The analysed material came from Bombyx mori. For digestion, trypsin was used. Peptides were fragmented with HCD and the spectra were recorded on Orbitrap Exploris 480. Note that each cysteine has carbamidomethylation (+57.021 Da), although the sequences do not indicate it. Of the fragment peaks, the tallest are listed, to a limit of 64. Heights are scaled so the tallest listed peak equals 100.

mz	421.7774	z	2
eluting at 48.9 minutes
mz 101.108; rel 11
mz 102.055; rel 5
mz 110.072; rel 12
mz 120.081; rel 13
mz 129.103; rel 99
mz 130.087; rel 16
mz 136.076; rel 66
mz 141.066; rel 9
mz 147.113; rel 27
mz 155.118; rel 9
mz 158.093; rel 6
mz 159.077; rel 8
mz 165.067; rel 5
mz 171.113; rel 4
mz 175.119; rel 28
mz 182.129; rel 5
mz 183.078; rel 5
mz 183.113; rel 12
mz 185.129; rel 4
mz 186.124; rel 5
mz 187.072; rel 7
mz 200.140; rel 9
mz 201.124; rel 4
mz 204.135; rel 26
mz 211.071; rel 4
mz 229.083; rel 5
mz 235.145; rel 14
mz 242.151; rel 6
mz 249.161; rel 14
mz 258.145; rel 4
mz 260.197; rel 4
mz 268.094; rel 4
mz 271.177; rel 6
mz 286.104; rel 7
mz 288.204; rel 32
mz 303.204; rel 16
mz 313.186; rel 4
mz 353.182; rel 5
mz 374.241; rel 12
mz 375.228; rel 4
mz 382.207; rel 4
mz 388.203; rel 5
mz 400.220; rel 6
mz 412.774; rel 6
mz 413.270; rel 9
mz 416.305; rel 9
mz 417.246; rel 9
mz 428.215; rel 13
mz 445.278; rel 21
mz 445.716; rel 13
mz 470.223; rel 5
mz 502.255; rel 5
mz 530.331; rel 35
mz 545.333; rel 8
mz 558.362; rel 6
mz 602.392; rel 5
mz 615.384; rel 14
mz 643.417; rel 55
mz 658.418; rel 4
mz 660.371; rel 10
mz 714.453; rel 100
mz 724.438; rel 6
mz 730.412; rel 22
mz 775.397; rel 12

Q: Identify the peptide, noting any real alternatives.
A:
* KAILELR - confident, 99%

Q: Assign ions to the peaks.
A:
- 101.11: a1
- 102.06: E immonium
- 158.09: y1-NH3
- 175.12: y1
- 182.13: b2-H2O
- 183.11: b2-NH3
- 200.14: b2
- 271.18: y2-NH3
- 288.20: y2
- 400.22: y3-NH3
- 412.77: prec-H2O 2+
- 417.25: y3
- 530.33: y4
- 643.42: y5
- 714.45: y6